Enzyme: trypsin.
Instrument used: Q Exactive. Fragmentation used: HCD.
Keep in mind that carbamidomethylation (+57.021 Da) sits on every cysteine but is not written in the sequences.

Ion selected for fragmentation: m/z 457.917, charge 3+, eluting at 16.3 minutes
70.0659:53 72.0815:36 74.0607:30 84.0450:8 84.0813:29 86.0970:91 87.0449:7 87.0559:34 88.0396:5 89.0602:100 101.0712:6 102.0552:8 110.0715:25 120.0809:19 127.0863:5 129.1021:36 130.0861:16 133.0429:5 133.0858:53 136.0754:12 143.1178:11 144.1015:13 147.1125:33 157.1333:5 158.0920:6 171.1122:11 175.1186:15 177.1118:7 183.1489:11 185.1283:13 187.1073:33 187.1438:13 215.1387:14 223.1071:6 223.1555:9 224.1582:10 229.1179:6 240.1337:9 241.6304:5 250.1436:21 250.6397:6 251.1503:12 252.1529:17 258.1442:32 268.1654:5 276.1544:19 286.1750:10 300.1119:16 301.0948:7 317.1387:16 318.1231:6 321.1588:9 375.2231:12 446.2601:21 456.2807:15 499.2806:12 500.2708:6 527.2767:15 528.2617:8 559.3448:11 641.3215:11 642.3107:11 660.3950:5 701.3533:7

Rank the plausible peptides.
CRPINATLAVEK, 0.99

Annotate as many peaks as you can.
70.0659 → imm. P
72.0815 → imm. V
74.0607 → y1++
84.0450 → imm. E-H2O
84.0813 → imm. K-NH3
86.0970 → imm. L/I
87.0559 → imm. N
102.0552 → imm. E
129.1021 → y1-H2O
130.0861 → y1-NH3
133.0429 → a1
147.1125 → y1
258.1442 → y2-H2O
268.1654 → int(ATL-H2O)
276.1544 → y2
286.1750 → int(ATL)
300.1119 → b2-NH3
317.1387 → b2
321.1588 → b5++
375.2231 → y3
446.2601 → y4
499.2806 → a4
527.2767 → b4
559.3448 → y5
641.3215 → b5
660.3950 → y6

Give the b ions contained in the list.
b2, b4 and b5.